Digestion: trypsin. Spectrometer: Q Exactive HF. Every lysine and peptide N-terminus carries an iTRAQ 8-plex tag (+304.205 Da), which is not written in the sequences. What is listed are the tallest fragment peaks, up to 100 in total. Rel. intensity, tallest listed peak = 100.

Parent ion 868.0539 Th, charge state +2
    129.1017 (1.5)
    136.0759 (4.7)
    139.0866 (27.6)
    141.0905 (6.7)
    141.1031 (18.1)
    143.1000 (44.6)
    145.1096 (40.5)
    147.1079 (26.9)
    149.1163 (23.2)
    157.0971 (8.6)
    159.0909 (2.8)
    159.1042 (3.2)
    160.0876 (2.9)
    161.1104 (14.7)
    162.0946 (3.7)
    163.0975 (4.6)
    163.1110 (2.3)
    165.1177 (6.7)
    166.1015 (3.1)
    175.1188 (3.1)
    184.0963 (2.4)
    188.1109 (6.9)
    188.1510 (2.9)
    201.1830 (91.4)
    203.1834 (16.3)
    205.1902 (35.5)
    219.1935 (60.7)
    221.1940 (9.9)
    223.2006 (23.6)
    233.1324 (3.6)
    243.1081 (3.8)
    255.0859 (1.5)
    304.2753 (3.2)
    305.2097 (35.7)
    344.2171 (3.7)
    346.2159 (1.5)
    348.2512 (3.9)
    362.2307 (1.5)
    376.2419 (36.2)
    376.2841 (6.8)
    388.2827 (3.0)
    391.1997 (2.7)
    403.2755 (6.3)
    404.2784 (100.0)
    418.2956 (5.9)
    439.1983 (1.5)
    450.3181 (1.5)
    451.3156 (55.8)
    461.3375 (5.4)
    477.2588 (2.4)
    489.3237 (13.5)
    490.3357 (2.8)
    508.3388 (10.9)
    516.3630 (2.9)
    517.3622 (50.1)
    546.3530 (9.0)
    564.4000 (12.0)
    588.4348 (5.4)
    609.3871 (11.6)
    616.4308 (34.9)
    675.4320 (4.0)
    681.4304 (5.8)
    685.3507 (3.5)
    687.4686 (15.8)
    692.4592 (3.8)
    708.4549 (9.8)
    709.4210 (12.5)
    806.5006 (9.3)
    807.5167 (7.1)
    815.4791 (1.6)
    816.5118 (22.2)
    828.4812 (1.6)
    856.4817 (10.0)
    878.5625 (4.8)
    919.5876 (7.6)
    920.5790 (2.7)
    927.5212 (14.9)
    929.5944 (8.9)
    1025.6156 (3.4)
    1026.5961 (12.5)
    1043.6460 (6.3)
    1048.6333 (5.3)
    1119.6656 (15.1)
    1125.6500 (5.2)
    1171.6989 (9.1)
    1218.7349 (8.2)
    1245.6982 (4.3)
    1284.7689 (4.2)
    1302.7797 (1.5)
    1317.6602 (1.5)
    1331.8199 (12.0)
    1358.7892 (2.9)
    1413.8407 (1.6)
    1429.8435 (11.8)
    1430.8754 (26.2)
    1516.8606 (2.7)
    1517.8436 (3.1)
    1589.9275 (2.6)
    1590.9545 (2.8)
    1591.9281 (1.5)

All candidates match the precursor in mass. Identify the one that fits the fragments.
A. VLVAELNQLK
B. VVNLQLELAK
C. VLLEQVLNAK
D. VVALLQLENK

A fits best. Totals of matched b and y ions: 18 for A, 4 for B, 6 for C and 6 for D.

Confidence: 0.99
Fragment annotation:
cleaved tag 305.2097
a1 376.2841
b1 404.2784
y1 451.3156
b2 517.3622
y2 564.4000
a3 588.4348
b3 616.4308
y3-17 675.4320
b4 687.4686
y3 692.4592
y4 806.5006
b5 816.5118
y5 919.5876
b6 929.5944
b7-18 1025.6156
b7-17 1026.5961
b7 1043.6460
y6 1048.6333
y7 1119.6656
b8 1171.6989
y8 1218.7349
b9 1284.7689
y9 1331.8199